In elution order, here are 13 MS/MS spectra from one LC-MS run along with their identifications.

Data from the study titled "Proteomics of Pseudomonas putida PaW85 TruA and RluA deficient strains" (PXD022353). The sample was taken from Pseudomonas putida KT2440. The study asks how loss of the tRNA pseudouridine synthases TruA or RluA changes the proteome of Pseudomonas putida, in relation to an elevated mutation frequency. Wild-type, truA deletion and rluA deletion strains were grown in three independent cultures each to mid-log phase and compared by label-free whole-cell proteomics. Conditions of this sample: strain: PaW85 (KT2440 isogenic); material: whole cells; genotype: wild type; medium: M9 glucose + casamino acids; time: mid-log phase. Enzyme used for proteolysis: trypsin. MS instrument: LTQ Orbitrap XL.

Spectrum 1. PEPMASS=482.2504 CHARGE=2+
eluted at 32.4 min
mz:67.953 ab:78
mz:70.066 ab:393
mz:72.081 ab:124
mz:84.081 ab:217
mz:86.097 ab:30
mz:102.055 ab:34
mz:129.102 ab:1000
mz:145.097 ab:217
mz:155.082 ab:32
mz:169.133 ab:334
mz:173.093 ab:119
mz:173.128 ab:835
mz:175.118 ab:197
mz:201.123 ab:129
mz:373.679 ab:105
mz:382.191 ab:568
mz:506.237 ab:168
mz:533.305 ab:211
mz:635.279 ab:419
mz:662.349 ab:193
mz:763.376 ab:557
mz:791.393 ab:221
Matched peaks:
175.118: y1 +R
506.237: y4 +MAE
635.279: y5 +E
763.376: y6 +K
382.191: y6^2+
201.123: b2 +TV
373.679: y6-NH3^2+
173.128: a2
72.081: Imm-V
84.081: Imm-K-NH3
102.055: Imm-E
Likeliest peptide: TVKEMAER, probability 99%
Mods: none
Calculated mass: 962.4855 Da
From protein: Uncharacterized protein (PP_0695, Q88Q03)
Position in protein: 352-359
Taxon: Pseudomonas putida
Order taken from the database: T1-V2, M5-E7

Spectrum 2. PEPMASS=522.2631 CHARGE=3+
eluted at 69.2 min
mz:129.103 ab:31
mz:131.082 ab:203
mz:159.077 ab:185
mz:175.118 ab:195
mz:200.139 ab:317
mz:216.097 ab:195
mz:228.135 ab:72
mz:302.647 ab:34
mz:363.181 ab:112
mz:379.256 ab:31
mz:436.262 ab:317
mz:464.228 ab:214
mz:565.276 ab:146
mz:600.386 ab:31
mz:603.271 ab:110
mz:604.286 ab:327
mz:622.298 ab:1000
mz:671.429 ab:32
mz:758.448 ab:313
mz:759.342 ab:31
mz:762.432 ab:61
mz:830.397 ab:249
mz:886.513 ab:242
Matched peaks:
175.118: y1 +R
363.181: y3 +MG
464.228: y4 +T
565.276: y5 +T
622.298: y6 +G
228.135: b2 +NL
830.397: b8
604.286: y6-H2O
302.647: y6-H2O^2+
200.139: a2
131.082: int. GT-CO
159.077: int. GT
Likeliest peptide: NLNKSSDALGTTMGR, probability 99%
Mods: none
Calculated mass: 1563.7675 Da
From protein: Flagellin (fliC, Q88ES5)
Position in protein: 17-31
Taxon: Pseudomonas putida
Order taken from the database: N1-L2, N3-A8, M13-G14

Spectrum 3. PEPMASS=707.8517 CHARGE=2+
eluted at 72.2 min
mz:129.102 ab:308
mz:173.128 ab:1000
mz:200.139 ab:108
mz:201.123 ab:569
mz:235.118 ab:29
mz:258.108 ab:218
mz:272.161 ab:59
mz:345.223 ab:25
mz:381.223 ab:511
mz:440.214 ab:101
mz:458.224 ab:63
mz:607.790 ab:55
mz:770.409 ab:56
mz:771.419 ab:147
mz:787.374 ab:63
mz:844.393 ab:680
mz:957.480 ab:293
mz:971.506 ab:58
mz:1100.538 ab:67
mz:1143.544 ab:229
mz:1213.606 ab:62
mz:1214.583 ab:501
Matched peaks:
381.223: y3 +PHK
787.374: y7
844.393: y8 +G
957.480: y9 +I
1143.544: y11 +GE
1214.583: y12 +A
607.790: y12^2+
201.123: b2 +TV
272.161: b3 +A
458.224: b5 +GE
129.102: y1-H2O
440.214: b5-H2O
173.128: a2
235.118: int. PH
258.108: int. AGE
Likeliest peptide: TVAGEIGSSTMPHK, probability 90%
Mods: none
Calculated mass: 1413.6922 Da
From protein: Adenylosuccinate lyase (purB, Q88FR7)
Position in protein: 289-302
Taxon: Pseudomonas putida
Order taken from the database: T1-V2, G4-E5, S8-M11, P12-K14

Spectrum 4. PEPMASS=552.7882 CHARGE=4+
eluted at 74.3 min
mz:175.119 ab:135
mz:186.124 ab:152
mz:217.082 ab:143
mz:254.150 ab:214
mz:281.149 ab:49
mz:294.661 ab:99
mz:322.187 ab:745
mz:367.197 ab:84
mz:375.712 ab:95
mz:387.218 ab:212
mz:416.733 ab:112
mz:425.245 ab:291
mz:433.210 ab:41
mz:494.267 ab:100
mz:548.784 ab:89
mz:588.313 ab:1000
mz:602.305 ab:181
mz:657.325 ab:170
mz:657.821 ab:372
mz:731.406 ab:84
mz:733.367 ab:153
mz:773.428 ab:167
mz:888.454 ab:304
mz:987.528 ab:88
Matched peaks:
588.313: y5
294.661: y5^2+
773.428: y7 +GK
387.218: y7^2+
888.454: y8 +D
987.528: y9 +V
494.267: y9^2+
602.305: y11^2+ +SE
657.325: y12-H2O^2+
657.821: y12-NH3^2+
186.124: int. GK
217.082: int. SE
Likeliest peptide: KTKEQYVQSEVDGKPTGWK, probability 90%
Mods: none
Calculated mass: 2207.1222 Da
From protein: DNA topoisomerase 1 (topA, Q88KZ9)
Position in protein: 837-855
Taxon: Pseudomonas putida
Order taken from the database: K1-Q8, S9-E10, G13-K14, P15-K19

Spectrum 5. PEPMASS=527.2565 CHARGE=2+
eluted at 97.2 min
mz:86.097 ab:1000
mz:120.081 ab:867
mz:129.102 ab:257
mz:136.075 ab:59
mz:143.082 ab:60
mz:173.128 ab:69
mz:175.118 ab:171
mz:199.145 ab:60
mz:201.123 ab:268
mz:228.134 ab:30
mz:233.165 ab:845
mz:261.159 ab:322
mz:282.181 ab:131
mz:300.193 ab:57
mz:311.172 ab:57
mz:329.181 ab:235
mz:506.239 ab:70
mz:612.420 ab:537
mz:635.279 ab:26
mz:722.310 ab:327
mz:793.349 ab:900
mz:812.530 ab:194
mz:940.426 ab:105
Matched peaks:
175.118: y1 +R
506.239: y4 +MAE
635.279: y5 +E
722.310: y6 +S
793.349: y7 +A
940.426: y8 +F
261.159: b2 +LF
233.165: a2
86.097: Imm-L/I
120.081: Imm-F
Likeliest peptide: LFASEMAER, probability 99%
Mods: none
Calculated mass: 1052.4961 Da
From protein: 3-sulfinopropanoyl-CoA desulfinase (PP_3492, Q88H69)
Position in protein: 322-330
Taxon: Pseudomonas putida
Order taken from the database: M6-E8

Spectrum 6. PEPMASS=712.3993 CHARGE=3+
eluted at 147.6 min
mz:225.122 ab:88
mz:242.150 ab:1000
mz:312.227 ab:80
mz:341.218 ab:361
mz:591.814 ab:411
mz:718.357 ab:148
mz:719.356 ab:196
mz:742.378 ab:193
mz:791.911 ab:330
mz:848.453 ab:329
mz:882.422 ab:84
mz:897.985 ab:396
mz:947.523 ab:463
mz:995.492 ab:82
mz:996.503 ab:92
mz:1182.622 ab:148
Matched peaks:
1182.622: y10
591.814: y10^2+
742.378: y13^2+ +SVD
791.911: y14^2+ +V
848.453: y15^2+ +L
897.985: y16^2+ +V
947.523: y17^2+ +V
242.150: b2 +LQ
341.218: b3 +V
225.122: b2-NH3
312.227: int. VVL
Likeliest peptide: LQVVLVSVDPNRDTPNQLK, probability 90%
Mods: none
Calculated mass: 2134.1746 Da
From protein: Electron transport protein SCO1/SenC (PP_0111, Q88RL8)
Position in protein: 110-128
Taxon: Pseudomonas putida
Order taken from the database: L1-Q2, S7-D9, P10-K19

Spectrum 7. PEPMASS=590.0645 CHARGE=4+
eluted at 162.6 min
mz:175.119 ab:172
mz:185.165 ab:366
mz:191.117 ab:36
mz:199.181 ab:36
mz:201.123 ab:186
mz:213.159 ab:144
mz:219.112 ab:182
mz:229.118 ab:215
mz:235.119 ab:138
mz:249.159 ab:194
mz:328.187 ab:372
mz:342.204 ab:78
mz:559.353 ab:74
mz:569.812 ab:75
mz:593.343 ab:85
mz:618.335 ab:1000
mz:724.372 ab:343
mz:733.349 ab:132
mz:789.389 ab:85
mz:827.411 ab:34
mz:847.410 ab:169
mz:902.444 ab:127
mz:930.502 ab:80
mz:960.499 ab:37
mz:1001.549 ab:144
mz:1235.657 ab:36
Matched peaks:
175.119: y1 +R
593.343: y5
930.502: y8 +SLH
1001.549: y9 +A
569.812: y10^2+ +H
1235.657: y11 +P
618.335: y11^2+
724.372: y13^2+ +PD
902.444: y17^2+
213.159: b2 +VL
328.187: b3 +D
185.165: a2
191.117: int. AF-CO
201.123: int. SL
219.112: int. AF
229.118: int. LD
235.119: int. PH
Likeliest peptide: VLDLIGNNAPDPHASLHSAFLR, probability 90%
Mods: none
Calculated mass: 2356.2288 Da
From protein: Deoxyguanosinetriphosphate triphosphohydrolase-like protein (dgt, Q88L33)
Position in protein: 395-416
Taxon: Pseudomonas putida
Order taken from the database: V1-L2, G6-A9, P10-D11, S15-H17, S18-L21

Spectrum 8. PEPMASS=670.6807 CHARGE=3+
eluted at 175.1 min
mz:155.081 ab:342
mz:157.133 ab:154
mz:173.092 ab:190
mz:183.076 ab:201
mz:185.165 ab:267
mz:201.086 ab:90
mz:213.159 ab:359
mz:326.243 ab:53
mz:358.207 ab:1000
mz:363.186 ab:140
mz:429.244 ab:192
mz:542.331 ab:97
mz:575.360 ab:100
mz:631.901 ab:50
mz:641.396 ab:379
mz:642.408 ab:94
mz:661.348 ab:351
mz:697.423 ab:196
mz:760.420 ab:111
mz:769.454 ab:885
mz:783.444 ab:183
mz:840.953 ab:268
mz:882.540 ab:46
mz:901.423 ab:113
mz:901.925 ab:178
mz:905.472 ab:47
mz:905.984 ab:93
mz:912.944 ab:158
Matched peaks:
358.207: y4
429.244: y5 +A
542.331: y6 +L
575.360: y12^2+
631.901: y13^2+ +L
697.423: y14^2+ +M
783.444: y16^2+ +GD
840.953: y17^2+ +D
905.472: y18^2+ +E
201.086: b2 +EA
183.076: b2-H2O
173.092: a2
155.081: int. PG
Likeliest peptide: EAEDGDMLRPGLALLAPGGK, probability 90%
Mods: none
Calculated mass: 2009.0252 Da
From protein: Protein-glutamate methylesterase/protein-glutamine glutaminase of group 1 operon (cheB1, Q88EW5)
Position in protein: 244-263
Taxon: Pseudomonas putida
Order taken from the database: E1-A2, G5-D6, R9-L14, P17-K20

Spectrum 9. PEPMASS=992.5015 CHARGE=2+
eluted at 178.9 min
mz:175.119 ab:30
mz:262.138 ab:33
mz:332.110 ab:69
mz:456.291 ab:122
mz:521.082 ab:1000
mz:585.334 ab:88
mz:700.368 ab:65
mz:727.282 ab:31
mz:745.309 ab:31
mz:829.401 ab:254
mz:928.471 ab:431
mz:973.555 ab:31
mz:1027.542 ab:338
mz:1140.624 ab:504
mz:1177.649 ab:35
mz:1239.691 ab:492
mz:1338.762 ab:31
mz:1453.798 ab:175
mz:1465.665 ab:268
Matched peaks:
175.119: y1 +R
456.291: y4 +PAI
585.334: y5 +E
700.368: y6 +D
829.401: y7 +E
928.471: y8 +V
1027.542: y9 +V
1140.624: y10 +L
1239.691: y11 +V
1338.762: y12 +V
1453.798: y13 +D
332.110: b3 +SED
727.282: b7-H2O
Likeliest peptide: SEDAQDVVLVVEDEPAIR, probability 99%
Mods: none
Calculated mass: 1982.9797 Da
From protein: Chemotaxis protein CheY (PP_3757, Q88GG7)
Position in protein: 2-19
Taxon: Pseudomonas putida
Order taken from the database: S1-D3, A4-Q5, P15-I17

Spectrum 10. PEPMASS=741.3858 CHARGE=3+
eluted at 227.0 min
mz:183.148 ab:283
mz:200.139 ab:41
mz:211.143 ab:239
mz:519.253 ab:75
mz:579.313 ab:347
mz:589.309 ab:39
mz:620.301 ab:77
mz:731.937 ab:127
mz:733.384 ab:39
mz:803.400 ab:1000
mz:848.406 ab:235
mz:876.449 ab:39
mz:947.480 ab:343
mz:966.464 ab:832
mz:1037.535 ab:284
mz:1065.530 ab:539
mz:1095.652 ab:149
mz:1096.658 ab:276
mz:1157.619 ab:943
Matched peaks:
519.253: y4
620.301: y5 +T
733.384: y6 +L
848.406: y7 +D
947.480: y8 +V
1157.619: y10 +PL
579.313: y10^2+
589.309: b5
803.400: b7 +VD
966.464: b8 +Y
1065.530: b9 +V
1037.535: a9
183.148: int. PL-CO
211.143: int. PL
Likeliest peptide: RFGVEVDYVPLVDLTGWEK, probability 99%
Mods: none
Calculated mass: 2221.1419 Da
From protein: O-succinylhomoserine sulfhydrylase (metZ, Q88LD4)
Position in protein: 135-153
Taxon: Pseudomonas putida
Order taken from the database: R1-E5, V6-D7, P10-L11, G16-K19

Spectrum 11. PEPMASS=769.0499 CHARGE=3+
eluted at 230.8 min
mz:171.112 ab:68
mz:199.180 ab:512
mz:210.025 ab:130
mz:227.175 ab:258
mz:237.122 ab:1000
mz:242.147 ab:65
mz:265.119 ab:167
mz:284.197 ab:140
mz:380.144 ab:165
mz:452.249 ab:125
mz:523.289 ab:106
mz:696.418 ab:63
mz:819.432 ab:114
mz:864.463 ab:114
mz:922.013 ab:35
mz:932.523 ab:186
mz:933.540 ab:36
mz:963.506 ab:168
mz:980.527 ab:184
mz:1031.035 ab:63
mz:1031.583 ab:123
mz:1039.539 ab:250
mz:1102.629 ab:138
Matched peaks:
819.432: y7
932.523: y8 +I
1031.583: y9 +V
1102.629: y10 +A
864.463: y15^2+
963.506: y17^2+ +PT
265.119: b2 +TY
380.144: b3 +D
237.122: a2
171.112: int. AV
199.180: int. II-CO
227.175: int. II
284.197: int. LAV
Likeliest peptide: TYDPTYGYELAVIIQDGMKK, probability 90%
Mods: none
Calculated mass: 2304.1348 Da
From protein: Pyruvate dehydrogenase E1 component (aceE, Q88QZ5)
Position in protein: 650-669
Taxon: Pseudomonas putida
Order taken from the database: T1-Y2, P4-T5, Y6-L10, I14-K20

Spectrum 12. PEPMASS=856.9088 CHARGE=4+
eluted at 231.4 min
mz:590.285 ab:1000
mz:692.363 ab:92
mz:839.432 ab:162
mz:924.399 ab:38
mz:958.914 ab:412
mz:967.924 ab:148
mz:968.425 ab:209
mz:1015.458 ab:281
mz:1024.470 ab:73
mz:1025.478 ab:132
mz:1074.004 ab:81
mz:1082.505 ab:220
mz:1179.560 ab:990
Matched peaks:
692.363: y6
839.432: y7 +F
1025.478: y9 +GE
1082.505: y10 +G
1179.560: y11 +P
590.285: y11^2+
924.399: b16^2+
967.924: b17^2+ +S
1024.470: b18^2+ +I
1074.004: b19^2+ +V
958.914: b17-H2O^2+
1015.458: b18-H2O^2+
968.425: b17^2+ M+1
Likeliest peptide: AYSMVSAPHDEHLDFFSIVVPGGEFTSELSR, probability 90%
Mods: none
Calculated mass: 3423.6082 Da
From protein: ferredoxin--NADP(+) reductase (fpr-II, Q88E22)
Position in protein: 57-87
Taxon: Pseudomonas putida
Order taken from the database: A1-F16, G23-E24, T26-R31

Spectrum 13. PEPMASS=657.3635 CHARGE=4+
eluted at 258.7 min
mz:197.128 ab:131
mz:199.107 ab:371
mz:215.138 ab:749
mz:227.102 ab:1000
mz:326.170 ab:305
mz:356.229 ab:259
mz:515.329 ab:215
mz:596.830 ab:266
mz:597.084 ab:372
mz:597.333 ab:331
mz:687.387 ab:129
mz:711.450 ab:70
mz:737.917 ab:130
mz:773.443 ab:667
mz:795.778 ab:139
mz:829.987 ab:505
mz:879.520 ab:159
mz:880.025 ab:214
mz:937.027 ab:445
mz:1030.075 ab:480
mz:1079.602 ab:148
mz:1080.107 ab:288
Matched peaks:
515.329: y4
711.450: y6 +PV
356.229: y6^2+
737.917: y12^2+
773.443: y13^2+ +A
829.987: y14^2+ +L
879.520: y15^2+ +V
937.027: y16^2+ +D
1030.075: y17^2+ +W
1079.602: y18^2+ +V
596.830: y20^4+ +PE
215.138: a2
197.128: int. PV
199.107: int. PE-CO
227.102: int. PE
326.170: int. PEV
597.084: y20^4+ M+1
597.333: y20^4+ M+2
880.025: y15^2+ M+1
1080.107: y18^2+ M+1
Likeliest peptide: ELPEVWDVLAEVIREHPVLLNR, probability 90%
Mods: none
Calculated mass: 2625.4279 Da
From protein: DNA-directed RNA polymerase subunit beta' (rpoC, Q88QP1)
Position in protein: 404-425
Taxon: Pseudomonas putida
Order taken from the database: E1-L2, P3-E4, E11-H16, P17-V18, L19-R22